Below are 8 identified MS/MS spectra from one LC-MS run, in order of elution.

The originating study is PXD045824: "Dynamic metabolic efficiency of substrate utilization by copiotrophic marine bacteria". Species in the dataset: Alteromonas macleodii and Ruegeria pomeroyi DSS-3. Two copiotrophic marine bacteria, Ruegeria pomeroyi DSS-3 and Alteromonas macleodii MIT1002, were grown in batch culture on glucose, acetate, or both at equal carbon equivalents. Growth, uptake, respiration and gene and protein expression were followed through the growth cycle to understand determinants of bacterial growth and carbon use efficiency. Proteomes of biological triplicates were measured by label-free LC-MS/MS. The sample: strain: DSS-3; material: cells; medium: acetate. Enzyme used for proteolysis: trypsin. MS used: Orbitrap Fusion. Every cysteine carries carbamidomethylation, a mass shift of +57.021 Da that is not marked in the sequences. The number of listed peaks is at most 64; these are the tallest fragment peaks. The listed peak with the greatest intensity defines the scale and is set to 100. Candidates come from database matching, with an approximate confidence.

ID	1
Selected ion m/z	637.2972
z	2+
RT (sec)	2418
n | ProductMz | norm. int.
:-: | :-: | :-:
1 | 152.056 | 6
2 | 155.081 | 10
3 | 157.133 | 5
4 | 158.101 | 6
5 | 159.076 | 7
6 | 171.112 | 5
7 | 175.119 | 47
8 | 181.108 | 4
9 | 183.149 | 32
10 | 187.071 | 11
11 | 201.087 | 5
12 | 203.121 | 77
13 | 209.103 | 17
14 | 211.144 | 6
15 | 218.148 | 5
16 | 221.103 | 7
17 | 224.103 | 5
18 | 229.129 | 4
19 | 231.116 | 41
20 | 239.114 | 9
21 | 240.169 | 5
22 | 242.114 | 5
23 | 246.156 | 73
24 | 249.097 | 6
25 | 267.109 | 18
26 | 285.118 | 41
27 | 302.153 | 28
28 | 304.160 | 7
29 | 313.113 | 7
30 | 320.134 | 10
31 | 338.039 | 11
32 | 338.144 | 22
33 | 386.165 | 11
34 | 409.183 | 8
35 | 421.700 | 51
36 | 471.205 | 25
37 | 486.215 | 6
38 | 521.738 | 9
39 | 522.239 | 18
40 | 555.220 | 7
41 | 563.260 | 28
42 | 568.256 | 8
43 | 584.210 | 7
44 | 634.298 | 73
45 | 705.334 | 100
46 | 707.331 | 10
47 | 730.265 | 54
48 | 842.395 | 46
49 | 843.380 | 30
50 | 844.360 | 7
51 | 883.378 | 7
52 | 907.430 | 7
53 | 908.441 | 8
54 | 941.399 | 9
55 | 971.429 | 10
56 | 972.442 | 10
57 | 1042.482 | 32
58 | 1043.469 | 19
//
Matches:
  MVAEHAAGMEAR via the M+1 peak	99%
Share of listed intensity explained: 66%
Cleavages seen: 8 of 11
Labelled peaks: y1 175.119, y2 246.156, y5 563.260, y6 634.298, y7 705.334, y8 842.395, y8(2+) 421.700, y9 971.429, y9(2+) 486.215, y10 1042.482, y10(2+) 521.738, b2 231.116, b3 302.153, b5 568.256, y2-NH3 229.129, a2 203.121, VA internal 171.112, HA-CO internal 181.108, AE internal 201.087, HA internal 209.103, EH-CO internal 239.114, EH-H2O internal 249.097, EH internal 267.109, AEH-H2O internal 320.134, AEH internal 338.144, AEHA internal 409.183, y10(2+) M+1 522.239

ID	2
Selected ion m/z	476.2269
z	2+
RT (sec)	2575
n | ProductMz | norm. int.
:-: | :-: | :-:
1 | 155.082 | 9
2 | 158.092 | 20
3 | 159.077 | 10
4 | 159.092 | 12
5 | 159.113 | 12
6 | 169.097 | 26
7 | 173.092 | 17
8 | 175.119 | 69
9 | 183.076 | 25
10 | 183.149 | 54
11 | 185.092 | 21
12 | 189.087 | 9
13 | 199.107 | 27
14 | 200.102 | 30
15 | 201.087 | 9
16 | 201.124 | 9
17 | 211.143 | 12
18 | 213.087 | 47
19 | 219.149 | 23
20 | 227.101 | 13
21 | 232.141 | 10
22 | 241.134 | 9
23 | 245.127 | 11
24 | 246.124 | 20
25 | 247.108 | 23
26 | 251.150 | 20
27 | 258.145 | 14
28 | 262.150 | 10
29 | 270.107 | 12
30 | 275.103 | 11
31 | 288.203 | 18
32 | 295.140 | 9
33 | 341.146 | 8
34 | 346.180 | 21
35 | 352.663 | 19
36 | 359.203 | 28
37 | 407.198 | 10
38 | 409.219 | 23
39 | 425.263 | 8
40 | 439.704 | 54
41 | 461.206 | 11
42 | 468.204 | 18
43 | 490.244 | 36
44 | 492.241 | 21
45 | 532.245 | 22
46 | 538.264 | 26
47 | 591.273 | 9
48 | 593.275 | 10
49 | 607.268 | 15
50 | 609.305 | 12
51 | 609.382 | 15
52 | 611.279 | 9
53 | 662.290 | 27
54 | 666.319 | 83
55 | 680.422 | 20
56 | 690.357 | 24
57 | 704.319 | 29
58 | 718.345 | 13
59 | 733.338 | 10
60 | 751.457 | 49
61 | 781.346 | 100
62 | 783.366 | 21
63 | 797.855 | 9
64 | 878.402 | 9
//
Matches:
  APDGAEFSR via the M+2 peak	99%
Share of listed intensity explained: 33%
Cleavages seen: 8 of 8
Labelled peaks: y1 175.119, y2 262.150, y3 409.219, y4 538.264, y5 609.305, y6 666.319, y7 781.346, y8 878.402, y8(2+) 439.704, b2 169.097, b4 341.146, y1-NH3 158.092, y2-NH3 245.127, PDG internal 270.107

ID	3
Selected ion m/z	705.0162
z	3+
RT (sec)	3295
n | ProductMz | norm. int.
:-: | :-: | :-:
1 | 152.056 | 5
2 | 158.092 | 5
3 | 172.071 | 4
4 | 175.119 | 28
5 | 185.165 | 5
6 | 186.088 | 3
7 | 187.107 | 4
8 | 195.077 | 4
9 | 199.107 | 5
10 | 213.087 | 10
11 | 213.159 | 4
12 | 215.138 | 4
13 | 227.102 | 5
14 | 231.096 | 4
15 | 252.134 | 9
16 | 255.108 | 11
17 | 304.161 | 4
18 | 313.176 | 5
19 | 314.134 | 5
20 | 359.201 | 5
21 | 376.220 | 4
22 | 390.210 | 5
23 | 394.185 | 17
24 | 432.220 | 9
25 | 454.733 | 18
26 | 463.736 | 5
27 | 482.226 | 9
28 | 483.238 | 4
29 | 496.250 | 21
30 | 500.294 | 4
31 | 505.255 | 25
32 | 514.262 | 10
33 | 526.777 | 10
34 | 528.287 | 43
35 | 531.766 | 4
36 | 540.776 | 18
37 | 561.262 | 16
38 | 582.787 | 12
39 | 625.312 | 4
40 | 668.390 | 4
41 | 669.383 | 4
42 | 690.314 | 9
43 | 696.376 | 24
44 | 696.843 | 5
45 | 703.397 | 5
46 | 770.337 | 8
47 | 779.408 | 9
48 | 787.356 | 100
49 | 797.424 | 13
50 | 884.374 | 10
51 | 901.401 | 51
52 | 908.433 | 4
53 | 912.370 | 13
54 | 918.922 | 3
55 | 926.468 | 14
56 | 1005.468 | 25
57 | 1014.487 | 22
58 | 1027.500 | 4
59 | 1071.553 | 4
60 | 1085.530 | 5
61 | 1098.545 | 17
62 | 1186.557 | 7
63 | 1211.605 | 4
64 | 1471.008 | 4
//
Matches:
  GRATAAPATETALNPEEQER via the M+1 peak	99%
Share of listed intensity explained: 70%
Cleavages seen: 13 of 19
Labelled peaks: y1 175.119, y2 304.161, y3 432.220, y4 561.262, y6 787.356, y6(2+) 394.185, y7 901.401, y8 1014.487, y9 1085.530, y10 1186.557, b6 528.287, b7(2+) 313.176, b8 696.376, b9 797.424, b10 926.468, b10(2+) 463.736, b11(2+) 514.262, b12 1098.545, y1-NH3 158.092, y6-NH3 770.337, y7-NH3 884.374, b9-H2O 779.408, b9-H2O(2+) 390.210, b10-H2O(2+) 454.733, b11-H2O(2+) 505.255, b12-H2O(2+) 540.776, a6 500.294, PE-CO internal 199.107, TE-H2O internal 213.087, PE internal 227.102, TE internal 231.096

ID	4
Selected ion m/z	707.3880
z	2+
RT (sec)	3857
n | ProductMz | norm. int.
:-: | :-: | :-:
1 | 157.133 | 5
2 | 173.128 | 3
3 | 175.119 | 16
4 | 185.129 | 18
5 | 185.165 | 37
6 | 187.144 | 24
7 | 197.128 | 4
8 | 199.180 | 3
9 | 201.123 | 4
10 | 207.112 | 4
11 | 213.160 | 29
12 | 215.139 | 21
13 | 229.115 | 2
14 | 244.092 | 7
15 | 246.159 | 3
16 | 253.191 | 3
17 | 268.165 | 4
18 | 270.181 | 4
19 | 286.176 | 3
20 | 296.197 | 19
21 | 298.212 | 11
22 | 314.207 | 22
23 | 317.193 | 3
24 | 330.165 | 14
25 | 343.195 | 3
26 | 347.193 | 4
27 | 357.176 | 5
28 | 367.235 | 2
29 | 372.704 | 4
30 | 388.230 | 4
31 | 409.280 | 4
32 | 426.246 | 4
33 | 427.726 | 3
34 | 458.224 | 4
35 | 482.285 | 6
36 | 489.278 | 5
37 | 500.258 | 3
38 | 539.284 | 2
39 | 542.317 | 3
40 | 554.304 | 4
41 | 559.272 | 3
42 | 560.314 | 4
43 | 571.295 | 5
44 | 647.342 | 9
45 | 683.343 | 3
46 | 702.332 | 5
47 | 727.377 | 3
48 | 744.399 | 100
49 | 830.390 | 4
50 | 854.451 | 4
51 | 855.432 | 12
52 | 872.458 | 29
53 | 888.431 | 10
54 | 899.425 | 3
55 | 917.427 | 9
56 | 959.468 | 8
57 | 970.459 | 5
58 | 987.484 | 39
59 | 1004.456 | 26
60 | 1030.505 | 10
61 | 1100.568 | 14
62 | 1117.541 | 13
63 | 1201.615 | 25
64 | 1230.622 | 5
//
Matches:
  VITLDQPSATAAAR	99%
Share of listed intensity explained: 70%
Cleavages seen: 12 of 13
Labelled peaks: y1 175.119, y2 246.159, y3 317.193, y4 388.230, y5 489.278, y6 560.314, y7 647.342, y8 744.399, y8(2+) 372.704, y9 872.458, y10 987.484, y11 1100.568, y12 1201.615, b2 213.160, b3 314.207, b5 542.317, y8-NH3 727.377, y9-NH3 855.432, y9-H2O(2+) 427.726, y10-NH3 970.459, b3-H2O 296.197, b4-H2O 409.280, a2 185.165, IT-CO internal 187.144, IT-H2O internal 197.128, IT internal 215.139, DQ internal 244.092, TLD internal 330.165, LDQ internal 357.176, TLDQ internal 458.224

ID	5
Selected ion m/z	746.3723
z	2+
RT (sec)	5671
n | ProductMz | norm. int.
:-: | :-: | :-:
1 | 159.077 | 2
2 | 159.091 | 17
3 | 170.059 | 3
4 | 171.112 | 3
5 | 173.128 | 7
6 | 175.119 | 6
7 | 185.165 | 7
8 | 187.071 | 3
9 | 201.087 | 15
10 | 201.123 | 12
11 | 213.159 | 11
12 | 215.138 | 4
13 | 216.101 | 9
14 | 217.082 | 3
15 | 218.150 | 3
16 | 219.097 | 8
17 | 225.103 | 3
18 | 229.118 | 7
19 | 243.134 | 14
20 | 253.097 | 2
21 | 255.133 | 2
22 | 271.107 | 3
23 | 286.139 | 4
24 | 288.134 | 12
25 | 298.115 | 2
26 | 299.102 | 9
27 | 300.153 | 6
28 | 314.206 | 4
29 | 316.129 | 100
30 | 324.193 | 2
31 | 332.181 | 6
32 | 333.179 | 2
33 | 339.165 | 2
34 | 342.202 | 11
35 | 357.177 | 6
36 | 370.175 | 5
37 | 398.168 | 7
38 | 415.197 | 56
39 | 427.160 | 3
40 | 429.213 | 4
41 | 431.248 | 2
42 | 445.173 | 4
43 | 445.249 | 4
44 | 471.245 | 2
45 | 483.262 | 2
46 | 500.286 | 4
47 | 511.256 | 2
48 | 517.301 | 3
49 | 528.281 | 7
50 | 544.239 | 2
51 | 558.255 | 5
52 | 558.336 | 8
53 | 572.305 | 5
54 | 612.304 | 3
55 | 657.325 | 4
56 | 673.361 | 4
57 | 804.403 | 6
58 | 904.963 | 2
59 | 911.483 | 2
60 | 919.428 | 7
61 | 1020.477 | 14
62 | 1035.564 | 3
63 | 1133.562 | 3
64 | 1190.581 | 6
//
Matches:
  ADLGLTDMDLAQAR via the M+2 peak	99%
Share of listed intensity explained: 15%
Cleavages seen: 10 of 13
Labelled peaks: y1 175.119, y4 445.249, y5 558.336, y6 673.361, y7 804.403, y8 919.428, y9 1020.477, y10 1133.562, y11 1190.581, b2 187.071, b3 300.153, b4 357.177, b4-H2O 339.165, a2 159.077

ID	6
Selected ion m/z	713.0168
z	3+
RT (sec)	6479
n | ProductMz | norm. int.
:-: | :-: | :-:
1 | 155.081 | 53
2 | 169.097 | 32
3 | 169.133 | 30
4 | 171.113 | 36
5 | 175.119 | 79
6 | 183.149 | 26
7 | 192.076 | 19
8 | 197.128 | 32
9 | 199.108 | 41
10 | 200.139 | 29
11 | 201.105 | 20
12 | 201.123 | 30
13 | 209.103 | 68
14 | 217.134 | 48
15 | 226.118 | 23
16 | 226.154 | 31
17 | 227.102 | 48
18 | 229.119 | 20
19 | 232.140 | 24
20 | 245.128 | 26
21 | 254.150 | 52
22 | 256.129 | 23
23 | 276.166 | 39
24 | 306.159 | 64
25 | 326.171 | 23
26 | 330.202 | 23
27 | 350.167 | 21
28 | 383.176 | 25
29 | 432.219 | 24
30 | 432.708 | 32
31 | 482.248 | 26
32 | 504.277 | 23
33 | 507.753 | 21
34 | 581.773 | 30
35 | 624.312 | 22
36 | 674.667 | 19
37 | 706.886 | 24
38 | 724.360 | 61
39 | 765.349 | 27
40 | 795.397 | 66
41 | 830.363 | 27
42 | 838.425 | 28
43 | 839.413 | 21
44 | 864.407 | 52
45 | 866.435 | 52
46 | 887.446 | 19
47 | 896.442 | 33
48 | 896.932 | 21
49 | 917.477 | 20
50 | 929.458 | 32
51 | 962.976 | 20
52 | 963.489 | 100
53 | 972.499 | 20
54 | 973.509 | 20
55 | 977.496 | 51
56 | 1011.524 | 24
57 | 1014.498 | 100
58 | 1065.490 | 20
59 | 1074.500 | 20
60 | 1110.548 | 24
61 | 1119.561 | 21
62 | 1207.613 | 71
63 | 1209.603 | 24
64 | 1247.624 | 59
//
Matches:
  VPMIGYHMPFPAAGYVETR via the M+1 peak	99%
Share of listed intensity explained: 27%
Cleavages seen: 10 of 18
Labelled peaks: y1 175.119, y2 276.166, y4 504.277, y6 724.360, y7 795.397, y8 866.435, y9 963.489, y9(2+) 482.248, y10 1110.548, y11 1207.613, b2 197.128, a2 169.133

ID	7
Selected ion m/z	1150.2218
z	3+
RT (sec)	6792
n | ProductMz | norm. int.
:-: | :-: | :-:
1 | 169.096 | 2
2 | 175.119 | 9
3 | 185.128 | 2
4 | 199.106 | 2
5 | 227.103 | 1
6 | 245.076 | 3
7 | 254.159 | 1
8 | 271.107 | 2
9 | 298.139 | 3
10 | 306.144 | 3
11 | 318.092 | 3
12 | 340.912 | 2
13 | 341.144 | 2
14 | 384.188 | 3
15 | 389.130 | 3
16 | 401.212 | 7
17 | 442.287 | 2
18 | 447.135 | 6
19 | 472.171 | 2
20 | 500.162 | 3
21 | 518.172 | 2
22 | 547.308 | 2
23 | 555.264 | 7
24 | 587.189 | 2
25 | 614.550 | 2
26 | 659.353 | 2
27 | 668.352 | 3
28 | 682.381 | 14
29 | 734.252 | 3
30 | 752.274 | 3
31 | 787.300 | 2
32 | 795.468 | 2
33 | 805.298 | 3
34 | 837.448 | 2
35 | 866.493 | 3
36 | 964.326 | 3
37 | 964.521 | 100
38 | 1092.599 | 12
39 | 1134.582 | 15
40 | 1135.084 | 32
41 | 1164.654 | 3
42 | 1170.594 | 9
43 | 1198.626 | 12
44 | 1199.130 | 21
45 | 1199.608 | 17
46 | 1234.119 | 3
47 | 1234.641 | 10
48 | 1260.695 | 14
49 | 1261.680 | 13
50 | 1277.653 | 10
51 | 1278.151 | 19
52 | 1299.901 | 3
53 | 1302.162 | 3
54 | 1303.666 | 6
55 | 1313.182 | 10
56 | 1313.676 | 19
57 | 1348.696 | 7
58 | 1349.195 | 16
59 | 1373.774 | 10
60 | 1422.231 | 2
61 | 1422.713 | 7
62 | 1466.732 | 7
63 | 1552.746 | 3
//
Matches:
  ASDDESFAASAGAPQDPRWDLPAPEALPALPER via the M+1 peak	95%
Share of listed intensity explained: 80%
Cleavages seen: 18 of 32
Labelled peaks: y1 175.119, y3 401.212, y6 682.381, y7 795.468, y8 866.493, y10 1092.599, y12 1260.695, y13 1373.774, y17(2+) 964.521, y20(2+) 1134.582, y22(2+) 1198.626, y23(2+) 1234.119, y24(2+) 1277.653, y25(2+) 1313.182, y26(2+) 1348.696, y27(2+) 1422.231, b4 389.130, b5 518.172, b7 752.274, y3-NH3 384.188, b5-H2O 500.162, b6-H2O 587.189, b7-H2O 734.252, b8-H2O 805.298, AP internal 169.096, AL internal 185.128, PE-CO internal 199.106, PE internal 227.103, DE internal 245.076, PR internal 254.159, APE internal 298.139, SFA internal 306.144, SDD internal 318.092, PQD internal 341.144, SDDE internal 447.135, DPRW internal 555.264, PRWDL internal 668.352, y20(2+) M+1 1135.084, y22(2+) M+1 1199.130, y24(2+) M+1 1278.151, y25(2+) M+1 1313.676, y26(2+) M+1 1349.195

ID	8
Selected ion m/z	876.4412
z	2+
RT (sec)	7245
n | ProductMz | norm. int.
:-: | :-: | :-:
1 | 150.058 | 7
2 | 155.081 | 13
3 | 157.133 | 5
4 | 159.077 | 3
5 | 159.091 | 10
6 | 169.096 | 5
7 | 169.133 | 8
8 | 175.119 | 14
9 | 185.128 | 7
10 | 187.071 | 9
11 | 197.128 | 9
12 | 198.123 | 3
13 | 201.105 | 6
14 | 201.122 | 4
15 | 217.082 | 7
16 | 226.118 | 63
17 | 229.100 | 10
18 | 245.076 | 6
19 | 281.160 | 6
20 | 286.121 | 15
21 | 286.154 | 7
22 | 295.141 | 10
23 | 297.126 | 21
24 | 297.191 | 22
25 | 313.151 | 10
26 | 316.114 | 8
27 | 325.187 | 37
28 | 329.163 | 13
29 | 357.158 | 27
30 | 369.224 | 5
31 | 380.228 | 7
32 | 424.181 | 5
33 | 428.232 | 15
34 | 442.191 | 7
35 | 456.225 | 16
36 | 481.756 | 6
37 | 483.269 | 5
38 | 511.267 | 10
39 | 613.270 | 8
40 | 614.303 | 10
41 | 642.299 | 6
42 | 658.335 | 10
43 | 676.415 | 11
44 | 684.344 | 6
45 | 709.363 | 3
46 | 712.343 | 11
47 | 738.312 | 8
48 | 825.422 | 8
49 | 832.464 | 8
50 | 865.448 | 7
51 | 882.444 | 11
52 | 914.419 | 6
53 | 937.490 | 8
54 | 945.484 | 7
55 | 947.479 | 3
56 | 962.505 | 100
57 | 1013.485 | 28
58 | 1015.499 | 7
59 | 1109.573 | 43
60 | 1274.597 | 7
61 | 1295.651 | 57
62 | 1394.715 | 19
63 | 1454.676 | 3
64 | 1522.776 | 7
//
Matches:
  MPGAVWFPGVTTNFAR via the M+1 peak	99%
Share of listed intensity explained: 62%
Cleavages seen: 9 of 15
Labelled peaks: y1 175.119, y6 709.363, y8 865.448, y9 962.505, y9(2+) 481.756, y10 1109.573, y11 1295.651, y12 1394.715, y14 1522.776, b2 229.100, b3 286.121, b4 357.158, b5 456.225, b6 642.299, y9-NH3 945.484, a2 201.105, a4 329.163, a5 428.232, PG internal 155.081, VT internal 201.122, PGA internal 226.118, VW internal 286.154, PGAV internal 325.187, PGAVW internal 511.267, PGAVWF internal 658.335, W immonium 159.091